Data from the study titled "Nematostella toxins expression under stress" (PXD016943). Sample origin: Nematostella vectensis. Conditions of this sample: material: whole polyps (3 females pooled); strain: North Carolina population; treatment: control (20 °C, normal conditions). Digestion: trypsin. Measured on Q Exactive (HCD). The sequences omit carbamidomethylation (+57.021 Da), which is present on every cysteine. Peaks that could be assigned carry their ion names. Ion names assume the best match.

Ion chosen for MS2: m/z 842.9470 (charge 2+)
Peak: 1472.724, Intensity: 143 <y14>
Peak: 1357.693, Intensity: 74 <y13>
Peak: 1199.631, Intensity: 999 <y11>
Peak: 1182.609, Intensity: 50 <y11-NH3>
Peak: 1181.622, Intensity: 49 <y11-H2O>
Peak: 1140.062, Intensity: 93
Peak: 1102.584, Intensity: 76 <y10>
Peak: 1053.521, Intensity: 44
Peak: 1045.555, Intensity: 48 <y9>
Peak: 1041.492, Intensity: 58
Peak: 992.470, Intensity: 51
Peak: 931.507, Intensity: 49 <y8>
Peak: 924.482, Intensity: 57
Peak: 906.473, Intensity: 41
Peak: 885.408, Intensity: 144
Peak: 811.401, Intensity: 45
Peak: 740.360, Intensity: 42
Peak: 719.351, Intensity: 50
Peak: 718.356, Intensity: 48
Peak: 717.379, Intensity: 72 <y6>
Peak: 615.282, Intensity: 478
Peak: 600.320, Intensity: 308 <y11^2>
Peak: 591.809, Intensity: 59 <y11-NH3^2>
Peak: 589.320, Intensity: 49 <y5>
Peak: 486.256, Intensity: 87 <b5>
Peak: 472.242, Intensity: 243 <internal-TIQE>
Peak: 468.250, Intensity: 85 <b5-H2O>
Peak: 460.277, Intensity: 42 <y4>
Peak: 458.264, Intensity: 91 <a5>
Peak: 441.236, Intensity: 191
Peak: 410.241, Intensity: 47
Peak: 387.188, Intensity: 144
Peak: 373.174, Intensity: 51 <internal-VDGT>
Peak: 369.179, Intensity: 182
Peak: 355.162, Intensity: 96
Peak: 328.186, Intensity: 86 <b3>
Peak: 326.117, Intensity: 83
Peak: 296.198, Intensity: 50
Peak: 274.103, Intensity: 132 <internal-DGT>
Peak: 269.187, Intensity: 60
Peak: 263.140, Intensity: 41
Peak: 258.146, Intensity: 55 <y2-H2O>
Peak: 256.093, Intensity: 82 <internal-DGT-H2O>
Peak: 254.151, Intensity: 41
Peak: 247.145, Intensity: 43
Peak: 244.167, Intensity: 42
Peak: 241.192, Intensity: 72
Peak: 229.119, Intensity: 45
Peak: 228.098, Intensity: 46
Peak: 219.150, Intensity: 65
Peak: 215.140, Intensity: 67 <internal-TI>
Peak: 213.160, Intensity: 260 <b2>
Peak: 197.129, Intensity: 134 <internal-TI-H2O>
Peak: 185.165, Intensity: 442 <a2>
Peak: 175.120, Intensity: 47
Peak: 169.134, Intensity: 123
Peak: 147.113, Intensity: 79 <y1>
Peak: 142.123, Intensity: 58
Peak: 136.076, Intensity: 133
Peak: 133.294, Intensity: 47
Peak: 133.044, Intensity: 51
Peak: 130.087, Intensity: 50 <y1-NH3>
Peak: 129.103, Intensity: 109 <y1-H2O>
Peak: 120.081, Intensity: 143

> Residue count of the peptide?
16 residues in total.

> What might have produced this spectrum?
IVDGTPGNTIQEALEK - confident

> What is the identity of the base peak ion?
The peak at m/z 1199.631 belongs to y11, i.e. the last 11 residues (PGNTIQEALEK), charge 1+.